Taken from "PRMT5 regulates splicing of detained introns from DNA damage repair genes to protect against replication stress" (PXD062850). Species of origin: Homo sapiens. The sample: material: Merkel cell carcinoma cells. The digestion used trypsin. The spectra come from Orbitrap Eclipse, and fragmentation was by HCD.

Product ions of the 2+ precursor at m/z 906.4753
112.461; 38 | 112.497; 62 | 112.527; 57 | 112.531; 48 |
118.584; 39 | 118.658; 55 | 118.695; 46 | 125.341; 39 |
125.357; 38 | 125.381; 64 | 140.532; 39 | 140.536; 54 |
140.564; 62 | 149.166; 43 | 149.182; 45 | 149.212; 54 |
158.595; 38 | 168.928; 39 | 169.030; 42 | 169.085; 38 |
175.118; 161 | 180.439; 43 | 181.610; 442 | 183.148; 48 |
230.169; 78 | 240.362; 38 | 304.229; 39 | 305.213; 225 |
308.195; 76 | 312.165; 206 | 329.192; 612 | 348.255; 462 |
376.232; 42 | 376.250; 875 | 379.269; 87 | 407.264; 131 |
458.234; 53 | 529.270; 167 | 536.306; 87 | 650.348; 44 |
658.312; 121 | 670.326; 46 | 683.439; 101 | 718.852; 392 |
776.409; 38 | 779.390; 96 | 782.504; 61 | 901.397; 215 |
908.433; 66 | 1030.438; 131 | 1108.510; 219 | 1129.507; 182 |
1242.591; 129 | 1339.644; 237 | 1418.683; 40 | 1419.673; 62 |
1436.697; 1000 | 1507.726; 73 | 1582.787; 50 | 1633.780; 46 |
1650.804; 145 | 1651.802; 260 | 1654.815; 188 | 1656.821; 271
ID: (+304.21)-APPLVENEEAEPGR, 0.99
PTMs: a TMTpro tag on the N-terminus
Formula: C72[13C]7H127N19[15N]2O27
Precursor mass error: -1.4 ppm
Intensity explained: 64%
Cleavages seen: 11 of 13
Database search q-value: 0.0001
Protein match: PDZ domain-containing protein GIPC1 (GIPC1, O14908)
Protein positions: 11-24
Protein's organism: Homo sapiens
Matched peaks:
175.118: y_1
305.213: tag ion
308.195: int PPL
312.165: y_3-NH3
329.192: y_3
348.255: a_1
376.250: b_1
407.264: int PPLV
458.234: y_4
529.270: y_5
536.306: int PPLVE
650.348: int PPLVEN
658.312: y_6
670.326: y_12^2+
683.439: b_4
718.852: y_13^2+
782.504: b_5
901.397: y_8
1030.438: y_9
1129.507: y_10
1242.591: y_11
1339.644: y_12
1418.683: y_13-H2O
1419.673: y_13-NH3
1436.697: y_13